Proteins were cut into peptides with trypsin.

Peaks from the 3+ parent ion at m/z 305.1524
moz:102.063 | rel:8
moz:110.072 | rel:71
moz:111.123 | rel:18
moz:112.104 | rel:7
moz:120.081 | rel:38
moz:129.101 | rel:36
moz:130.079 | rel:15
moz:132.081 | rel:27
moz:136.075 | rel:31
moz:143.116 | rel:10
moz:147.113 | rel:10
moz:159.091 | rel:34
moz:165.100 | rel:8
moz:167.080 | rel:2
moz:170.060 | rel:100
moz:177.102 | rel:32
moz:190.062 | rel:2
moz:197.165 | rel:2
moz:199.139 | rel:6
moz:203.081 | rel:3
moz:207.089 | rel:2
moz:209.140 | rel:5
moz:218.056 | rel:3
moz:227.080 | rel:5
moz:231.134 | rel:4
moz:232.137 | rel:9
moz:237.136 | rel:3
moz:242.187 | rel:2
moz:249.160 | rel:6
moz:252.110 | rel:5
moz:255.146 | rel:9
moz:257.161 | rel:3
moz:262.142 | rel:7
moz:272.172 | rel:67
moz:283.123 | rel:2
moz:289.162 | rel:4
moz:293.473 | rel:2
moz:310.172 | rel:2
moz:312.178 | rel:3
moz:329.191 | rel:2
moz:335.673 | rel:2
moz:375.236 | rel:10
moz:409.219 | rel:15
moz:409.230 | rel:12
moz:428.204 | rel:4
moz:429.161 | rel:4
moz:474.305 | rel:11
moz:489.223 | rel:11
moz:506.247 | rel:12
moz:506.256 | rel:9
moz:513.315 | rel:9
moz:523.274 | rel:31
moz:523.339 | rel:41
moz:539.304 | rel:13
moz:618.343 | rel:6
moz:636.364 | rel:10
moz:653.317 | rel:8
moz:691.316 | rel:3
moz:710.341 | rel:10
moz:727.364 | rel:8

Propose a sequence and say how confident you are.
WGFNHPR 99%

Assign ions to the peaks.
110.072 imm. H, 120.081 imm. F, 159.091 imm. W, 255.146 y2-NH3, 262.142 y4++, 272.172 y2, 335.673 y5++, 409.230 y3, 506.247 y4-NH3, 523.274 y4, 653.317 y5-NH3, 710.341 y6-NH3, 727.364 y6

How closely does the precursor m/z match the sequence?
Against the calculated m/z of 305.1524, the error is -0.1 ppm.

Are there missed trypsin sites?
There are none.

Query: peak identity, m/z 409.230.
The ion y3 gives the peak at m/z 409.230; it corresponds to the last 3 residues (HPR), charge 1+.

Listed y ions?
y2, y3, y4, y5 and y6.